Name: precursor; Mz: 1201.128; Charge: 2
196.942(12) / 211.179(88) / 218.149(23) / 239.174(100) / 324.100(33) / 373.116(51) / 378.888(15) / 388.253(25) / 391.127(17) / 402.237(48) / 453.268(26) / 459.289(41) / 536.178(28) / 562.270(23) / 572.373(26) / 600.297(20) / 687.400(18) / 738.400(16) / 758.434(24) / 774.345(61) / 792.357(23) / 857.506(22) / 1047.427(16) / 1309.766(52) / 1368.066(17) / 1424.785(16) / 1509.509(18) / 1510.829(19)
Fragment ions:
239.174  b(2)
211.179  a(2)
774.345  b(6)-H2O
1309.766  y(13)
373.116  int(C(+57.02)ET-H2O)
402.237  b(3)
459.289  y(5)
324.100  int(YC(+57.02))
453.268  int(PLLE)
572.373  y(6)
388.253  y(4)
758.434  y(8)
562.270  b(4)
218.149  y(2)
792.357  b(6)
857.506  y(9)
1510.829  y(15)
687.400  y(7)
391.127  int(C(+57.02)ET)
Putative IDs:
1. (+26.02)-VLYC(+57.02)ETVSNPLLEVADIAGLAK [90%]
Theoretical neutral mass: 2400.2610 Da; Intensity explained: 82%; Cleavages seen: 13 of 21; Protein's organism: Flavobacterium johnsoniae; Precursor neutral mass: 2400.241 Da; Stretches of unproven order: V1-L2, E5-T6, S8-N9, P10-E13, G19-L20, A21-K22

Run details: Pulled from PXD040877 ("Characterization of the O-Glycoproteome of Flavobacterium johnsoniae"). The sample was sourced from Flavobacterium johnsoniae UW101. Sample details: strain: UW101; material: soluble fraction; extract: SDS-PAGE gel bands, trypsin digest. The protein sample was treated with trypsin for digestion. Acquisition instrument: Orbitrap Fusion Lumos.